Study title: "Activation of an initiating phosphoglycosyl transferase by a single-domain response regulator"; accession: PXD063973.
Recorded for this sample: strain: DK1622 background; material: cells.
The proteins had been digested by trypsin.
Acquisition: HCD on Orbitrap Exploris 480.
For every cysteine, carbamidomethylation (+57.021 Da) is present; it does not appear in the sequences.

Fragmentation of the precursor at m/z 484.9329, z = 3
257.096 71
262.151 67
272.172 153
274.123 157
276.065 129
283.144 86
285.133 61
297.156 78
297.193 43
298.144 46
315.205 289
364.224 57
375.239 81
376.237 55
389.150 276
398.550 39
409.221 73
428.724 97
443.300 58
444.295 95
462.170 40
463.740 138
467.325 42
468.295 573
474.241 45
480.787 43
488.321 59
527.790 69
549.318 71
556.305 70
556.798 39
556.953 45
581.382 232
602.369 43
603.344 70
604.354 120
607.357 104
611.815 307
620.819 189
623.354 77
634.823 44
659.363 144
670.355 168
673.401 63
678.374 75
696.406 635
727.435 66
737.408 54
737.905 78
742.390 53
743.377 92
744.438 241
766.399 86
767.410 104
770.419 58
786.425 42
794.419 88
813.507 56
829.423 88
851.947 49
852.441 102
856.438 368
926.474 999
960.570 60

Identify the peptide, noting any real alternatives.
1) IVEGKPSGYLSFR, probability 99%

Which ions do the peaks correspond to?
409.22 → y(3)
742.39 → y(6)
829.42 → y(7)
926.47 → y(8)
463.74 → y(8)++
527.79 → y(9)++
556.31 → y(10)++
620.82 → y(11)++
670.36 → y(12)++
611.82 → y(11)-H2O++

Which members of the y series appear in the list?
y3, y6, y7, y8, y9, y10, y11 and y12.

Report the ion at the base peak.
The annotation at m/z 926.474 is y(8), which stands for the last 8 residues (PSGYLSFR), charge 1+.